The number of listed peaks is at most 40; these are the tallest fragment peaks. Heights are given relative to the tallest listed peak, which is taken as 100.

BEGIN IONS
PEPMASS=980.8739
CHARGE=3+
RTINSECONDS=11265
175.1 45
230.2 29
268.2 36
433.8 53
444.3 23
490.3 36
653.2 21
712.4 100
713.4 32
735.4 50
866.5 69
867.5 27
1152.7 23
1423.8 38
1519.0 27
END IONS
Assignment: [TMT6plex]-TLGPNPGLILQALTLSNASDGFNLER
Confidence: low
Other candidates: none
Neutral mass: 2939.600 Da
Assignments: 712.4 is b5 or y13^2 | 866.5 is b7 or b15^2 | 433.8 is b7^2 | 735.4 is y6 | 175.1 is y1 | 1423.8 is y13 | 490.3 is b8^2 | 444.3 is b2

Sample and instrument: Species: Mus musculus. Sample details: strain: FVB; material: embryo lysate; time: embryonic day 11.5; extract: 4xS1m aptamer RNA pulldown, RNase A eluate. The digestion used trypsin. These are HCD spectra acquired on LTQ Orbitrap Elite. Fragment tolerance: 0.5 m/z.